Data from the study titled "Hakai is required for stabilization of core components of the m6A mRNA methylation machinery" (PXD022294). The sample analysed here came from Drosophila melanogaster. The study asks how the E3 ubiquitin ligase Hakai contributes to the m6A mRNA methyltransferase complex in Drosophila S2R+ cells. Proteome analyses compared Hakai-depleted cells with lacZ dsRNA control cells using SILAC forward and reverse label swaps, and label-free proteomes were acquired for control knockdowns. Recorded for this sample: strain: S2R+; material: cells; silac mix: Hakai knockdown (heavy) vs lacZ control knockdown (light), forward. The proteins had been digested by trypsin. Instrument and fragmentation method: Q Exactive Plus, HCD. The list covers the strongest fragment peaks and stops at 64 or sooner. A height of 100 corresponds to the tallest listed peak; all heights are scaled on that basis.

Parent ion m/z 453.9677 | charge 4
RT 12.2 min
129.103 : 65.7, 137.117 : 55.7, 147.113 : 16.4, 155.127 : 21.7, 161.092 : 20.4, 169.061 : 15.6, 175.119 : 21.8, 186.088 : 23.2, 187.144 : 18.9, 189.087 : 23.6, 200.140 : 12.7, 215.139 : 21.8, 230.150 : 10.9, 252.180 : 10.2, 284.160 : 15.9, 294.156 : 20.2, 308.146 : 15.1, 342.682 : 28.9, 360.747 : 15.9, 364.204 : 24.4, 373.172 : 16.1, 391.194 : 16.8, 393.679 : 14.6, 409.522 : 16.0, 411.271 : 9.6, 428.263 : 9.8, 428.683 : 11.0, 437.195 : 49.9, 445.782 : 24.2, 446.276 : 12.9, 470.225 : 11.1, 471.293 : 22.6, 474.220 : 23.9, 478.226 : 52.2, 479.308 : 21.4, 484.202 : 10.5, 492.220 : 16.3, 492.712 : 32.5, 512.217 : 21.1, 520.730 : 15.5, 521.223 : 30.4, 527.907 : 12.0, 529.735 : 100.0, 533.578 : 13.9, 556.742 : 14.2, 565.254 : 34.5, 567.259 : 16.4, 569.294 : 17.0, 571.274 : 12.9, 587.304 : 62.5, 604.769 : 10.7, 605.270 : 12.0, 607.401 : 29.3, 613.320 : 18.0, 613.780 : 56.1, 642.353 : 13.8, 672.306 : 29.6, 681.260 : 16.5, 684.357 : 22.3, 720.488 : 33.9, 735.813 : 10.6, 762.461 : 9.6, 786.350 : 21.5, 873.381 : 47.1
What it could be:
- LTKEDPAGQSNGHSSER [very high]
Modifications: none
Chemical formula: C72H117N25O30
Theoretical neutral mass: 1811.8398 Da
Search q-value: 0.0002
Residues whose order the peaks leave open: E4-D5, G8-Q9, S15-E16
Annotation: 529.735 -> y10++ | 587.304 -> b5 | 613.780 -> y12++ | 478.226 -> y4 | 437.195 -> y8++ | 873.381 -> y8 | 565.254 -> y11++ | 492.712 -> y9-NH3++ | 521.223 -> y10-NH3++ | 672.306 -> y6 | 342.682 -> b6++ | 474.220 -> int TKED | 186.088 -> int GQ | 684.357 -> b6 | 215.139 -> b2 | 175.119 -> y1 | 786.350 -> y7 | 294.156 -> b5++ | 187.144 -> a2 | 569.294 -> b5-H2O | 391.194 -> y3 | 567.259 -> y16+++ | 492.220 -> y9-H2O++ | 373.172 -> int KED | 409.522 -> y12+++ | 520.730 -> y10-H2O++ | 308.146 -> y5++ | 393.679 -> y7++ | 556.742 -> y11-NH3++ | 533.578 -> y15+++ | 571.274 -> b11++ | 605.270 -> y12-NH3++ | 470.225 -> int KEDP | 428.683 -> y8-NH3++ | 230.150 -> int TK | 604.769 -> y12-H2O++ | 735.813 -> y14++